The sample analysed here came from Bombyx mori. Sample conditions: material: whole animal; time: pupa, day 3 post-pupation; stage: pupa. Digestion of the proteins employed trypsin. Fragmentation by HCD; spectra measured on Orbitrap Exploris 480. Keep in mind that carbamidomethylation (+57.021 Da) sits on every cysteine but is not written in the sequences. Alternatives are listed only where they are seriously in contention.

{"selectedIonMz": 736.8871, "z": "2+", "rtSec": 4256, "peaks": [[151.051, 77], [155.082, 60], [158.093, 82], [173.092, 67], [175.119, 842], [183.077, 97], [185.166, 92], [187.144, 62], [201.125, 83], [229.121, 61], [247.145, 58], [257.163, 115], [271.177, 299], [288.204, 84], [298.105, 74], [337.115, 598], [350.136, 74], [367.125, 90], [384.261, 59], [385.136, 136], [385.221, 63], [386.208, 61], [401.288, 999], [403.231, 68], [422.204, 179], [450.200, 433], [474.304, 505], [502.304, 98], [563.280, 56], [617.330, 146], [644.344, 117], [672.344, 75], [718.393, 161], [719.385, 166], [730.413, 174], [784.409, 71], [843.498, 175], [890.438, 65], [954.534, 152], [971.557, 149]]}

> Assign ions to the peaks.
403.231 y3 +QQK
502.304 y4 +V
617.330 y5 +D
730.413 y6 +L
843.498 y7 +L
971.557 y8 +Q
257.163 y2-H2O
385.221 y3-H2O
386.208 y3-NH3
954.534 y8-NH3
183.077 b2-H2O
298.105 b3-H2O
385.136 b4-H2O
173.092 a2

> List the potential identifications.
EADSVQLLDVQQK (0.99)

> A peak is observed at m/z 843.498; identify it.
The ion y7 accounts for m/z 843.498: the last 7 residues (LLDVQQK), charge 1+.

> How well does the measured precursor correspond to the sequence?
Taking 736.8832 as the calculated m/z, the error equals +5.3 ppm.

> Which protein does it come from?
Coatomer subunit alpha (100379186, A0A8R2M7A2), residues 474 to 486; number of other genes with the same peptide: 1.